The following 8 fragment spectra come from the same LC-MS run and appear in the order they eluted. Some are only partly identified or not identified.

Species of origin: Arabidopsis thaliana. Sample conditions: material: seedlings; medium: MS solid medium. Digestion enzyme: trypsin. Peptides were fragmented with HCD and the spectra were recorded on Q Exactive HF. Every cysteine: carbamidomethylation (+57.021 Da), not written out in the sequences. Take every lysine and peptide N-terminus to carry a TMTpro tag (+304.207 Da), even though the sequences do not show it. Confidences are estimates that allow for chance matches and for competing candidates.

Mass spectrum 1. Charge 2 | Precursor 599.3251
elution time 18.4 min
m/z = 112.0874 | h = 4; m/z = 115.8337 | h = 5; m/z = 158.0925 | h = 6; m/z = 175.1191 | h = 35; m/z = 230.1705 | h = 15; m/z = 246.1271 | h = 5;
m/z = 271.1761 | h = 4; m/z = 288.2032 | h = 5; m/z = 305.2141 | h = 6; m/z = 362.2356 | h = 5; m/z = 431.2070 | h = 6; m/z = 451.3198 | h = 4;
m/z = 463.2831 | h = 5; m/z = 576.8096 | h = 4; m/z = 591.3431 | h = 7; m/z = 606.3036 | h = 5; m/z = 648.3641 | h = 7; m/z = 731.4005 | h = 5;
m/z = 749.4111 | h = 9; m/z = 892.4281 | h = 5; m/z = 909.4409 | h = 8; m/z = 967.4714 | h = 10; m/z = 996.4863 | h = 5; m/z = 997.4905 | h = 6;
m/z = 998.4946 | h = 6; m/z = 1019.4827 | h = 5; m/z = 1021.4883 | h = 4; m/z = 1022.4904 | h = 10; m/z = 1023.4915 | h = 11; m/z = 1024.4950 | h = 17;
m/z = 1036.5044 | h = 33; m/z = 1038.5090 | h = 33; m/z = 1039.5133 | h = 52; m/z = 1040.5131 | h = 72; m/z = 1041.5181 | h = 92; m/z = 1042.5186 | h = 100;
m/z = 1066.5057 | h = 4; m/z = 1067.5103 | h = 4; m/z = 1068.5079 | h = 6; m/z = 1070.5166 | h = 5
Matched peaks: 175.1191: y1 +R; 288.2032: y2 +I; 606.3036: y5 +GTC; 362.2356: b1 +G; 463.2831: b2 +T; 591.3431: b3 +Q; 648.3641: b4 +G; 749.4111: b5 +T; 909.4409: b6 +C; 158.0925: y1-NH3; 271.1761: y2-NH3; 431.2070: y3-NH3; 731.4005: b5-H2O; 112.0874: immonium R-NH3; 305.2141: intact tag
Best hit: GTQGTCIR via the M+1 peak
P(correct): 0.99
Lower-ranked matches: -
Monoisotopic mass: 1195.6304 Da

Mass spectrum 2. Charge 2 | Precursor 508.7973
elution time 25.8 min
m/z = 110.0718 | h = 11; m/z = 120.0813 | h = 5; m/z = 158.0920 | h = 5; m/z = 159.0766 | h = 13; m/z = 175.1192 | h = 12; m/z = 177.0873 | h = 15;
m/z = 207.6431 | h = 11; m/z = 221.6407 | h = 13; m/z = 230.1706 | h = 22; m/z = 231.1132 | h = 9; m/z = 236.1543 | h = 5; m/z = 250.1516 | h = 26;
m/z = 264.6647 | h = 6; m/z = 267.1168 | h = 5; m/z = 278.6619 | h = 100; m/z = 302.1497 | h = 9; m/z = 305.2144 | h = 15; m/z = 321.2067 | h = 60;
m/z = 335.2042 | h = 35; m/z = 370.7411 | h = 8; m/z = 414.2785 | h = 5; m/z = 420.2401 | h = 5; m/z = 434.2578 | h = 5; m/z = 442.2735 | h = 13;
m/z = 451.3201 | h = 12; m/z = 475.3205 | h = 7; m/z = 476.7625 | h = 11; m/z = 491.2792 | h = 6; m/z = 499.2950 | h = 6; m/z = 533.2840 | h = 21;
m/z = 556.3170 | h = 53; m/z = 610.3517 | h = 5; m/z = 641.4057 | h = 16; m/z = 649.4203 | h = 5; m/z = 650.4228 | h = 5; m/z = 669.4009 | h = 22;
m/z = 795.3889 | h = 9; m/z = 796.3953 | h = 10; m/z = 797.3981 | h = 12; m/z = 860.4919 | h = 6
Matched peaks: 177.0873: y2 +SA; 442.2735: b1 +H; 499.2950: b2 +G; 556.3170: b3 +G; 669.4009: b4 +L; 335.2042: b4++; 159.0766: y2-H2O; 414.2785: a1; 641.4057: a4; 110.0718: immonium H; 305.2144: intact tag
Best hit: HGGLVASA via the M+1 peak
P(correct): 0.98
Lower-ranked matches: -
Monoisotopic mass: 1014.5783 Da | Organism: Arabidopsis thaliana

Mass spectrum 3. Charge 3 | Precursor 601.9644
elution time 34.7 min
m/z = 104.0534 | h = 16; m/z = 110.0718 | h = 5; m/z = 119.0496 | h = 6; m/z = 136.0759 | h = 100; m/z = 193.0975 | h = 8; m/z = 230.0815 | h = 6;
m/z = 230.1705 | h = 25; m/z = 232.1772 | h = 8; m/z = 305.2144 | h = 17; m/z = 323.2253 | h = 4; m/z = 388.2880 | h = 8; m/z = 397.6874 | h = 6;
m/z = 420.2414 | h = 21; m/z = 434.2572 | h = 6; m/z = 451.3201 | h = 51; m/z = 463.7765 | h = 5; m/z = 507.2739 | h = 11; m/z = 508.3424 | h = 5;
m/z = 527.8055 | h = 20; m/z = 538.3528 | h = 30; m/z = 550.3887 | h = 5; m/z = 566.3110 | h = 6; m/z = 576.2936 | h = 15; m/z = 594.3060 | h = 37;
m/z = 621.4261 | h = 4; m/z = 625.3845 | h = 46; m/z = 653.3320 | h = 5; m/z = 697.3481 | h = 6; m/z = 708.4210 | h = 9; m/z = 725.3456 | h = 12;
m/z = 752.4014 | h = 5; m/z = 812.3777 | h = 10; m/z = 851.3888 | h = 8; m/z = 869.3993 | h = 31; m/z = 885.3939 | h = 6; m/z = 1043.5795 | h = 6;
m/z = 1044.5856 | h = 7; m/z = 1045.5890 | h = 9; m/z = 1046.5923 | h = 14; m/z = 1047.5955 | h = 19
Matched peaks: 451.3201: y1 +K; 538.3528: y2 +S; 625.3845: y3 +S; 420.2414: b1 +D; 507.2739: b2 +S; 594.3060: b3 +S; 725.3456: b4 +M; 812.3777: b5 +S; 869.3993: b6 +G; 708.4210: y4-CH4SO; 576.2936: b3-H2O; 851.3888: b6-H2O; 566.3110: a3; 697.3481: a4; 104.0534: immonium M; 136.0759: immonium Y; 305.2144: intact tag
Best hit: DSSMSGYM[Oxidation]SSK
P(correct): 0.99
Lower-ranked matches: -
Monoisotopic mass: 1802.8676 Da

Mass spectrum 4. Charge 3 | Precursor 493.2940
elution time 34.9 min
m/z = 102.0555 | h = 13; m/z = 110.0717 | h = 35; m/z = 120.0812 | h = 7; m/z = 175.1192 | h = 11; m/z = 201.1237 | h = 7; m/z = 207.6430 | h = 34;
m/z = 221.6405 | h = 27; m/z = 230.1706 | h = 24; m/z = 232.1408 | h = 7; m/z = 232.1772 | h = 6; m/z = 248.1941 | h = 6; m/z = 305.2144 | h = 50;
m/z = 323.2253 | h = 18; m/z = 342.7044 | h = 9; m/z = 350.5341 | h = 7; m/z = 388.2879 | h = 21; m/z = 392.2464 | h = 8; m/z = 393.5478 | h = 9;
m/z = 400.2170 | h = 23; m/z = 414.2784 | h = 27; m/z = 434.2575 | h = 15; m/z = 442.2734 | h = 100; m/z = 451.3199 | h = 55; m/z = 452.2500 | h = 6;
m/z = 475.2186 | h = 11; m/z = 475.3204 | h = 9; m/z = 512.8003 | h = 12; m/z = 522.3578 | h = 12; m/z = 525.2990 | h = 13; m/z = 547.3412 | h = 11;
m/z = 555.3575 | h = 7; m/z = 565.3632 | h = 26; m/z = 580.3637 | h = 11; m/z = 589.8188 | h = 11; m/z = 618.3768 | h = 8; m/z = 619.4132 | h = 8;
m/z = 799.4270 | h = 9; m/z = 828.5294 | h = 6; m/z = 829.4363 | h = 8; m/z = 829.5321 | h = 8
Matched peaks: 451.3199: y1 +K; 565.3632: y2 +N; 442.2734: b1 +H; 221.6405: b1++; 555.3575: b2 +I; 342.7044: b3++ +E; 799.4270: b4 +D; 400.2170: b4++; 414.2784: a1; 102.0555: immonium E; 110.0717: immonium H; 305.2144: intact tag
Best hit: HIEDINK via the M+1 peak
P(correct): 0.99
Lower-ranked matches: -
Monoisotopic mass: 1475.8593 Da

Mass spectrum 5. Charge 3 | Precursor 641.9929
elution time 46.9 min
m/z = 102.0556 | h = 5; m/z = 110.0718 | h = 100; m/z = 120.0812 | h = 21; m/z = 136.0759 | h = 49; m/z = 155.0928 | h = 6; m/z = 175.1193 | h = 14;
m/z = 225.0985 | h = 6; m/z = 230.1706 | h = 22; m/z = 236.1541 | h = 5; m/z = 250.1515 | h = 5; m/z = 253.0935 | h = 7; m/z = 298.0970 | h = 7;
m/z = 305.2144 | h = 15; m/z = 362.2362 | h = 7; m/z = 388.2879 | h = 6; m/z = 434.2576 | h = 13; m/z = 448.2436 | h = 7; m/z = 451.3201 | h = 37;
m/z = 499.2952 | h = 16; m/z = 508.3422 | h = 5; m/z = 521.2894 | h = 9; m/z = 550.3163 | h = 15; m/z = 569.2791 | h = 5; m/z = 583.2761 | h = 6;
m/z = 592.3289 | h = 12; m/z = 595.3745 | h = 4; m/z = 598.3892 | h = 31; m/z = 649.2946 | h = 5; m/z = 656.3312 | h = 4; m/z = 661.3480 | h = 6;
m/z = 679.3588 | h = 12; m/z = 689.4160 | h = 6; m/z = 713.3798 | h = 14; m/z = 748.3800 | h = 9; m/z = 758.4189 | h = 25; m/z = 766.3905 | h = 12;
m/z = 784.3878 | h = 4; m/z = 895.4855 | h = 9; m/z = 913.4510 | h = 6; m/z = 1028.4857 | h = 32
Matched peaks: 451.3201: y1 +K; 598.3892: y2 +F; 758.4189: y3 +C; 895.4855: y4 +H; 448.2436: y4++; 434.2576: b1 +E; 521.2894: b2 +S; 592.3289: b3 +A; 679.3588: b4 +S; 766.3905: b5 +S; 913.4510: b6 +F; 1028.4857: b7 +D; 583.2761: b8++ +H; 661.3480: b4-H2O; 748.3800: b5-H2O; 225.0985: internal DH-CO; 253.0935: internal DH; 298.0970: internal HC; 102.0556: immonium E; 110.0718: immonium H; 120.0812: immonium F; 305.2144: intact tag
Best hit: ESASSFDHCFK via the M+1 peak
P(correct): 0.99
Lower-ranked matches: -
Monoisotopic mass: 1921.9489 Da

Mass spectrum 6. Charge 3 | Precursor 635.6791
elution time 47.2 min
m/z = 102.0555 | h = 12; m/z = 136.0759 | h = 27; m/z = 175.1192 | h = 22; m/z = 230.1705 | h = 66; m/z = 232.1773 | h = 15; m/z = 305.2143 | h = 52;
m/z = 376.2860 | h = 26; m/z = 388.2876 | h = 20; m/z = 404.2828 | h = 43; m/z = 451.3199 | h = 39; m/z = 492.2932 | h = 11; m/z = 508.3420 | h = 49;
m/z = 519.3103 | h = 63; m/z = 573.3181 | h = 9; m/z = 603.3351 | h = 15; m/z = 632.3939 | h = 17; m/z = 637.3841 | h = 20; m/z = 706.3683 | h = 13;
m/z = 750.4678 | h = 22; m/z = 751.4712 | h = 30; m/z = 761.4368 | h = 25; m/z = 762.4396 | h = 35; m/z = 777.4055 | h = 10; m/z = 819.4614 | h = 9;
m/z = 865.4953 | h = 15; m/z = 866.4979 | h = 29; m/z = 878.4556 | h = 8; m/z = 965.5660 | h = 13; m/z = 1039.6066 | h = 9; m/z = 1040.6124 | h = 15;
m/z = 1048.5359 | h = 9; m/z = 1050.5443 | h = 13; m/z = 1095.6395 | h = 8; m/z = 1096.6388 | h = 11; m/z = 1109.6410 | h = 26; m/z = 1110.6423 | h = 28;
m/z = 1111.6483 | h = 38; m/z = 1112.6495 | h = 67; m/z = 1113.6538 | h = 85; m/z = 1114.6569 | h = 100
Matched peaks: 706.3683: b4; 777.4055: b5 +A; 878.4556: b6 +T; 102.0555: immonium E; 136.0759: immonium Y; 305.2143: intact tag
Best hit: ANSEATLGAYKGD
P(correct): 0.40
Lower-ranked matches: -

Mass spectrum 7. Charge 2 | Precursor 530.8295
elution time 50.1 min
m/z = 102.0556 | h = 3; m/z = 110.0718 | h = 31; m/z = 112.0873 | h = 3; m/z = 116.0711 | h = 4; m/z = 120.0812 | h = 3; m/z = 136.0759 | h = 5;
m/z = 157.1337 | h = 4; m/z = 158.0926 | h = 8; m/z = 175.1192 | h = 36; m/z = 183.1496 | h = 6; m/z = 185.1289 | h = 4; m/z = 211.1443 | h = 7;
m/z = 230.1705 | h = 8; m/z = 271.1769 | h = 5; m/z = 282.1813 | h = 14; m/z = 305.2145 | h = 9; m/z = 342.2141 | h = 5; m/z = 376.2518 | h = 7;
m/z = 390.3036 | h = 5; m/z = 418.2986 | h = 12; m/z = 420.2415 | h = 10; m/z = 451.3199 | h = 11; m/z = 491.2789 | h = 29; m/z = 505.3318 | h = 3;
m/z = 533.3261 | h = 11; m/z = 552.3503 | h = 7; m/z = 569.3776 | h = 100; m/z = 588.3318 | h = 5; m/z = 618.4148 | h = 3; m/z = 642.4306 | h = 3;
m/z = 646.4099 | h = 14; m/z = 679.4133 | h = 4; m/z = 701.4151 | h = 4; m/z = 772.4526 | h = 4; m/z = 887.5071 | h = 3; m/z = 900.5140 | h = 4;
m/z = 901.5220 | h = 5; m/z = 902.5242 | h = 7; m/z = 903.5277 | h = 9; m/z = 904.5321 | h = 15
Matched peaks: 175.1192: y1 +R; 569.3776: y5; 376.2518: b1 +A; 491.2789: b2 +D; 588.3318: b3 +P; 701.4151: b4 +L; 772.4526: b5 +A; 158.0926: y1-NH3; 271.1769: y2-NH3; 342.2141: y3-NH3; 552.3503: y5-NH3; 157.1337: internal LA-CO; 183.1496: internal PL-CO; 185.1289: internal LA; 211.1443: internal PL; 282.1813: internal PLA; 112.0873: immonium R-NH3; 305.2145: intact tag
Best hit: ADPLALR via the M+1 peak
P(correct): 0.99
Lower-ranked matches: -
Monoisotopic mass: 1058.6409 Da

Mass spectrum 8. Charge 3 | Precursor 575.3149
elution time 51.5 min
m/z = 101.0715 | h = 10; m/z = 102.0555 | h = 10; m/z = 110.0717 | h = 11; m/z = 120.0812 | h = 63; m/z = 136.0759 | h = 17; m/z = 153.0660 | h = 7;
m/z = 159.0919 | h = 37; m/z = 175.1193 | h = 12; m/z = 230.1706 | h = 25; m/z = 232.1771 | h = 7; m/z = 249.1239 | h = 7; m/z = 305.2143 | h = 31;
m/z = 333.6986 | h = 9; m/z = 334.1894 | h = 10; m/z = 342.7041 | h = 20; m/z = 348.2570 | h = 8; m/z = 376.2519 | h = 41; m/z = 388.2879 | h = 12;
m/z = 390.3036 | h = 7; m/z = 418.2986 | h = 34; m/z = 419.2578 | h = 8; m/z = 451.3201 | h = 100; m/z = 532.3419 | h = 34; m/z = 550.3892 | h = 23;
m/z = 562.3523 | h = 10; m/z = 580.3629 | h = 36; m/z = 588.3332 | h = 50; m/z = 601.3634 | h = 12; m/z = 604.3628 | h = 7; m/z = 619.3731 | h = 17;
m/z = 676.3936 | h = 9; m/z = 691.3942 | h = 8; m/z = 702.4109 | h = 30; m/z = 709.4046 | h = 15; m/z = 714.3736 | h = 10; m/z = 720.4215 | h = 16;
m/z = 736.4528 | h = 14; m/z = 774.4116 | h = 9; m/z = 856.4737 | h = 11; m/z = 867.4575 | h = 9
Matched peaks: 451.3201: y1 +K; 580.3629: y2 +E; 709.4046: y3 +E; 856.4737: y4 +F; 418.2986: b1 +L; 532.3419: b2 +N; 619.3731: b3 +S; 720.4215: b4 +T; 867.4575: b5 +M[Oxidation]; 562.3523: y2-H2O; 691.3942: y3-H2O; 601.3634: b3-H2O; 702.4109: b4-H2O; 390.3036: a1; 102.0555: immonium E; 120.0812: immonium F; 305.2143: intact tag
Best hit: LNSTM[Oxidation]FEEK via the M+1 peak
P(correct): 0.99
Lower-ranked matches: -
Monoisotopic mass: 1721.9155 Da